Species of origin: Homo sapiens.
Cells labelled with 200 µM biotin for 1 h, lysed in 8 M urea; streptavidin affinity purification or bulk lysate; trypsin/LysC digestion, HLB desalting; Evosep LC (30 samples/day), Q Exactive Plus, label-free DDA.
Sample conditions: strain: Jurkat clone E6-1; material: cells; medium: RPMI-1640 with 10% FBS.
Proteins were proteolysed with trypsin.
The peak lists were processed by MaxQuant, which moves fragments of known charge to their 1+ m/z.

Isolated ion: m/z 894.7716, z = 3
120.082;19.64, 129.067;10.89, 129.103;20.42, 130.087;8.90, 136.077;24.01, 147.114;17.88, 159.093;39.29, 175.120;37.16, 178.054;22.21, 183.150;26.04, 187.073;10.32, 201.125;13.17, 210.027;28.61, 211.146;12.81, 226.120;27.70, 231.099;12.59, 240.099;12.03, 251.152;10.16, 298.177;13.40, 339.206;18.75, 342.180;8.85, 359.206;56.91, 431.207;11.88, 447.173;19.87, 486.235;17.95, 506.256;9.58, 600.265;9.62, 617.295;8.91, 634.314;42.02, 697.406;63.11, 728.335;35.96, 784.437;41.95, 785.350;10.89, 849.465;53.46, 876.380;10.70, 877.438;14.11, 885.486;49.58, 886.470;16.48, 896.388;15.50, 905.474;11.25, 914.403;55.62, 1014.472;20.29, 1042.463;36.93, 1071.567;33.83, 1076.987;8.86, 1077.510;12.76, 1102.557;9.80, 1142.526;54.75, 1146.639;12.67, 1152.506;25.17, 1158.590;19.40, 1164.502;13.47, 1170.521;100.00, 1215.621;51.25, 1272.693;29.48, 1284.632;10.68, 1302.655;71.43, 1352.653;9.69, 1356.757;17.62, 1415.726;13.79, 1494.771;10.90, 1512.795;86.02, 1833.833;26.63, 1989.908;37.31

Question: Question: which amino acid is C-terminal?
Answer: R = arginine.

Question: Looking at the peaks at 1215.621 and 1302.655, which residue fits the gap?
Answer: Delta = 87.034; match: serine (S) (residue mass 87.032).

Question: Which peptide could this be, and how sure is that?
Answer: ERAEGGQGEQQPLSGSWTSPQLPSR
P(correct): 90%

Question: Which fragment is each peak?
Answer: 1170.521 b11, 1512.795 y14, 1302.655 y12, 697.406 y6, 359.206 y3, 914.403 b9, 1142.526 a11, 1215.621 y11, 885.486 y8, 784.437 y7, 159.093 Imm-W, 175.120 y1, 1042.463 b10, 728.335 b7, 1071.567 y9, 226.120 int. QP, 183.150 int. PL-CO, 1152.506 b11-H2O, 1014.472 a10, 1158.590 y10, 339.206 int. QPL, 486.235 b4, 896.388 b9-H2O, 1415.726 y13, 298.177 int. PLS, 201.125 int. LS, 211.146 int. PL, 1494.771 y14-H2O, 1284.632 y12-H2O, 187.073 int. EG, 342.180 y3-NH3

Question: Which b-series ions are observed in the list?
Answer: b4, b7, b9, b10 and b11.

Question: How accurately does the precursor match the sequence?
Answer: Theory gives m/z 894.7671; the error is then +5.1 ppm.